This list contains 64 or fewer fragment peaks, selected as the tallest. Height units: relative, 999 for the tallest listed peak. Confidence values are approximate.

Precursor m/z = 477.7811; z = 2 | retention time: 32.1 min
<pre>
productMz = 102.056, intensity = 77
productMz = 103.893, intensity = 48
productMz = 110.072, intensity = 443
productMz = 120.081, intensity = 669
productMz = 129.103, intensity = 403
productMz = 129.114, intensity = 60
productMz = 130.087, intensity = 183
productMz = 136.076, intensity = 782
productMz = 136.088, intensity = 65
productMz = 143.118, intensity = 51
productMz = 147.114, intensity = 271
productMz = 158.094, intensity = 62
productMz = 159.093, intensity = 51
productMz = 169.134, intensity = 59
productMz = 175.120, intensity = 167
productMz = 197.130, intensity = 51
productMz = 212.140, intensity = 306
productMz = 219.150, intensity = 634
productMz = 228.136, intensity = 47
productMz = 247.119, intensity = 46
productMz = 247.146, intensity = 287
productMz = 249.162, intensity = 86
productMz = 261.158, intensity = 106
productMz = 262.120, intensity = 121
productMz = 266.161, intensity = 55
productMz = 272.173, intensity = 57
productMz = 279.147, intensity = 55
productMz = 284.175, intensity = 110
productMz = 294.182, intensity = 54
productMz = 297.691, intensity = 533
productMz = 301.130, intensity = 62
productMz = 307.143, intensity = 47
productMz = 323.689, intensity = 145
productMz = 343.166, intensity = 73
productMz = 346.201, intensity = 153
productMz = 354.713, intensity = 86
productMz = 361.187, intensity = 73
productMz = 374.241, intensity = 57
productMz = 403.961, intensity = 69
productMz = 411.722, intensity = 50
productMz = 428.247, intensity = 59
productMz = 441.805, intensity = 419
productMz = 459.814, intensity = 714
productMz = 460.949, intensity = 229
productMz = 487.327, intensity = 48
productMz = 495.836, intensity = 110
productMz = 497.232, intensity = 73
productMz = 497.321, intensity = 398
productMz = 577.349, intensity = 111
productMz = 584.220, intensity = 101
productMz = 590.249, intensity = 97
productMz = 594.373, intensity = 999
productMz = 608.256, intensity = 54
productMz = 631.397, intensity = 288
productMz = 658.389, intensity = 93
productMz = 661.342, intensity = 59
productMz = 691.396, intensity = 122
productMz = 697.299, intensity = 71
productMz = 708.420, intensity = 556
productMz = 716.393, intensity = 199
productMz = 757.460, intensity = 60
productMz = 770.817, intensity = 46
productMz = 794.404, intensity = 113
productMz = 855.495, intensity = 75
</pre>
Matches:
- VFNPPKPR (prob. 0.99)
Elemental formula: C45H71N13O10
Theoretical neutral mass: 953.5447 Da
Precursor mass error: +3.1 ppm
Share of listed intensity explained: 45%
Bond coverage: 6 of 7
Species: Saccharomyces cerevisiae
Observed mass: 953.548 Da
Termini: one end was not made by the enzyme
Order taken from the database: P5-K6
Peak labels: {"imm. F": 120.081, "imm. R": 129.114, "y1-NH3": 158.094, "y1": 175.120, "a2": 219.150, "b2": 247.146, "y4^2": 249.162, "internal FN": 262.120, "y2": 272.173, "y5^2": 297.691, "y6-NH3^2": 346.201, "y6^2": 354.713, "b3": 361.187, "y7^2": 428.247, "y4": 497.321, "y5-NH3": 577.349, "y5": 594.373, "y6-NH3": 691.396, "y6": 708.420, "y7": 855.495}

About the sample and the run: The material is from Saccharomyces cerevisiae. Recorded for this sample: material: mitochondria; genotype: wild type; method: Orbitrap Exploris 480, DDA positive mode. The digestion used trypsin. Which fragmentation method? HCD.